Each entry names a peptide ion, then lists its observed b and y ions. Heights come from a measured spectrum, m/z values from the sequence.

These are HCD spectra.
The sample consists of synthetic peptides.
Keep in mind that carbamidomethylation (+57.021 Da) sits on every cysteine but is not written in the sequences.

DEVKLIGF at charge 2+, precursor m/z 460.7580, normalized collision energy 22
166.09 = 38.8 "y1"
223.11 = 71.2 "y2"
245.08 = 76.1 "b2"
336.19 = 5.2 "y3"
338.72 = 2.0 "y6++"
344.15 = 10.3 "b3"
378.22 = 1.3 "b7++"
403.24 = 1.3 "y7++"
449.28 = 3.3 "y4"
472.24 = 3.4 "b4"
577.37 = 45.1 "y5"
585.32 = 18.2 "b5"
676.44 = 100.0 "y6"
698.41 = 56.1 "b6"
755.43 = 30.9 "b7"
805.48 = 1.3 "y7"

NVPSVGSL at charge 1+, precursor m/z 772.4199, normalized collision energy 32
132.10 = 1.3 "y1"
214.12 = 15.1 "b2"
219.13 = 8.8 "y2"
276.16 = 7.8 "y3"
311.17 = 4.4 "b3"
375.22 = 13.2 "y4"
398.20 = 3.5 "b4"
462.26 = 6.0 "y5"
497.27 = 1.5 "b5"
554.29 = 1.5 "b6"
559.31 = 100.0 "y6"
641.33 = 1.2 "b7"
658.38 = 1.5 "y7"

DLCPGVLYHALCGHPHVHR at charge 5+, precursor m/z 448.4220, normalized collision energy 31
175.12 = 43.2 "y1"
206.13 = 1.4 "y3++"
229.12 = 22.6 "b2"
274.66 = 21.0 "y4++"
312.18 = 23.9 "y2"
323.18 = 69.1 "y5++"
389.15 = 21.4 "b3"
391.71 = 7.1 "y6++"
411.25 = 37.9 "y3"
420.22 = 6.8 "y7++"
440.89 = 53.1 "y11+++"
495.24 = 24.9 "y12+++"
500.24 = 27.8 "y8++"
532.94 = 19.8 "y13+++"
543.22 = 4.4 "b5"
548.31 = 24.6 "y4"
556.78 = 30.6 "y9++"
565.96 = 7.4 "y14+++"
584.97 = 20.6 "y15+++"
592.30 = 65.9 "y10++"
617.32 = 7.6 "y16+++"
645.36 = 100.0 "y5"
660.83 = 43.6 "y11++"
742.36 = 15.2 "y12++"
782.42 = 5.0 "y6"
798.90 = 6.6 "y13++"
839.44 = 11.9 "y7"
999.47 = 8.4 "y8"
1112.55 = 5.8 "y9"
1183.59 = 4.5 "y10"

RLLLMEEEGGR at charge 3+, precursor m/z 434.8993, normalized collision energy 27
175.12 = 8.9 "y1"
209.61 = 1.2 "y4++"
232.14 = 5.3 "y2"
270.19 = 1.9 "b2"
289.16 = 42.9 "y3"
383.28 = 22.8 "b3"
418.20 = 41.6 "y4"
496.36 = 100.0 "b4"
547.25 = 47.3 "y5"
627.40 = 49.9 "b5"
676.29 = 39.2 "y6"
756.44 = 27.3 "b6"
807.33 = 6.4 "y7"
885.49 = 9.0 "b7"

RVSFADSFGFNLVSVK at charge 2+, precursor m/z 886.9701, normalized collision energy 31
147.11 = 58.3 "y1"
246.18 = 44.8 "y2"
256.18 = 3.3 "b2"
333.21 = 100.0 "y3"
432.28 = 37.7 "y4"
484.24 = 20.4 "b9++"
490.28 = 3.4 "b4"
545.37 = 8.6 "y5"
557.77 = 21.3 "b10++"
561.31 = 12.2 "b5"
614.79 = 50.2 "b11++"
659.41 = 5.4 "y6"
671.33 = 94.0 "b12++"
676.34 = 82.4 "b6"
720.87 = 10.1 "b13++"
763.37 = 20.8 "b7"
764.38 = 16.7 "b14++"
863.50 = 4.3 "y8"
910.44 = 45.3 "b8"
967.46 = 60.6 "b9"
1097.60 = 26.9 "y10"
1114.53 = 48.6 "b10"
1228.57 = 76.0 "b11"
1283.66 = 3.7 "y12"
1341.66 = 39.2 "b12"
1440.73 = 38.3 "b13"
1527.76 = 15.6 "b14"
1626.83 = 10.1 "b15"

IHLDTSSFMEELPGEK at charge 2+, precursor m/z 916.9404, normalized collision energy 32
147.11 = 3.7 "y1"
251.15 = 94.5 "b2"
276.16 = 3.1 "y2"
333.18 = 8.3 "y3"
364.23 = 27.0 "b3"
430.23 = 100.0 "y4"
479.26 = 10.2 "b4"
543.31 = 17.7 "y5"
580.31 = 3.1 "b5"
667.34 = 2.3 "b6"
672.36 = 7.3 "y6"
754.37 = 2.0 "b7"
801.40 = 6.2 "y7"
860.40 = 22.1 "y15++"
901.44 = 5.3 "b8"
932.44 = 6.0 "y8"
1032.48 = 4.2 "b9"
1079.51 = 4.2 "y9"
1161.52 = 5.1 "b10"
1166.54 = 6.7 "y10"
1253.57 = 7.8 "y11"
1290.57 = 18.5 "b11"
1354.62 = 8.6 "y12"
1403.65 = 7.8 "b12"
1469.65 = 19.2 "y13"
1582.73 = 25.2 "y14"

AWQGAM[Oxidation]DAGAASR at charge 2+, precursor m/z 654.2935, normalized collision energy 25
175.12 = 3.4 "y1"
258.12 = 50.3 "b2"
262.15 = 8.7 "y2"
333.19 = 10.4 "y3"
386.18 = 24.7 "b3"
397.68 = 1.0 "y8++"
404.23 = 4.1 "y4"
433.20 = 0.9 "y9++"
443.20 = 7.5 "b4"
461.25 = 17.1 "y5"
461.71 = 0.5 "y10++"
514.24 = 6.0 "b5"
525.74 = 100.0 "y11++"
532.28 = 12.0 "y6"
618.77 = 14.3 "y12++"
647.31 = 15.5 "y7"
661.28 = 3.1 "b6"
776.30 = 2.0 "b7"
794.35 = 19.1 "y8"
847.34 = 2.8 "b8"
865.38 = 11.5 "y9"
922.40 = 82.6 "y10"
975.40 = 2.2 "b10"
1046.44 = 1.8 "b11"
1050.46 = 26.4 "y11"
1133.47 = 0.3 "b12"

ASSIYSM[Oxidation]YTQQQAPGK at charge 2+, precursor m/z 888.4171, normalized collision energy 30
147.11 = 9.2 "y1"
159.08 = 2.6 "b2"
204.13 = 10.4 "y2"
246.11 = 8.3 "b3"
301.19 = 100.0 "y3"
359.19 = 7.6 "b4"
372.22 = 26.9 "y4"
500.28 = 9.0 "y5"
522.26 = 1.9 "b5"
584.28 = 2.4 "y10++"
628.34 = 8.7 "y6"
756.40 = 6.7 "y7"
857.45 = 17.9 "y8"
1020.51 = 17.5 "y9"
1148.49 = 2.0 "b10"
1167.55 = 7.1 "y10"
1254.58 = 22.9 "y11"
1276.55 = 2.7 "b11"
1417.64 = 15.9 "y12"
1475.65 = 3.1 "b13"